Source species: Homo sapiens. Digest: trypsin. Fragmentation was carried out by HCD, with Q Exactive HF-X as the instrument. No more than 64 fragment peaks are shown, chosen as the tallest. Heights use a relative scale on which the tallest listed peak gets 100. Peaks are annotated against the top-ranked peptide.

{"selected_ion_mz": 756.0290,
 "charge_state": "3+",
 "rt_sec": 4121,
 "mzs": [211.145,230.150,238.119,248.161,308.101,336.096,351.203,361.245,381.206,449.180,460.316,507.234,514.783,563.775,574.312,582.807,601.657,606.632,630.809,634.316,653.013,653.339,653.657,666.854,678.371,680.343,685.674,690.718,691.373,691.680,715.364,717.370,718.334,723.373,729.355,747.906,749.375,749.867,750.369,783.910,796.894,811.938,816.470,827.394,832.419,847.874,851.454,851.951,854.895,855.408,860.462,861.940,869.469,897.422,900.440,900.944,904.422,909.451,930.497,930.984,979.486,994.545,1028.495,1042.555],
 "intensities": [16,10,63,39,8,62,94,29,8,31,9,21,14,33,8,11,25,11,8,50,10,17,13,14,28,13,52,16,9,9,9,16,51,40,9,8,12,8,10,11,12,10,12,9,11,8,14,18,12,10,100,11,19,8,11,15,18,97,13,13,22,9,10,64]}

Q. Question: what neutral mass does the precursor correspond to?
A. 2265.065 Da, where the mass equals 3 times (m/z − 1.00728).

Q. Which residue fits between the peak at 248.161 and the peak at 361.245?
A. Observed 113.084, residue mass 113.084, matched to leucine or isoleucine (L/I).

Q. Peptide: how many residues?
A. 21 residues in total.

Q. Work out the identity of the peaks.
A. 248.161: y2; 361.245: y3; 460.316: y4; 1042.555: y9; 796.894: y14^2; 832.419: y15^2; 909.451: y17^2; 718.334: y20^3; 211.145: b2; 449.180: b4; 230.150: y2-H2O; 747.906: y14-H3PO4^2; 811.938: y16-H3PO4^2; 860.462: y17-H3PO4^2; 900.440: y17-H2O^2; 900.944: y17-NH3^2; 979.486: y19-H3PO4^2; 351.203: b4-H3PO4; 563.775: b12-H3PO4^2; 854.895: b17-H3PO4^2; 904.422: b18-H3PO4^2; 723.373: prec-H3PO4^3; 336.096: internal-PGT(ph)

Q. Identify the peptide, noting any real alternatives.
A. IPGT(ph)PGAGGRLS(ph)PENNQVLTK (99%)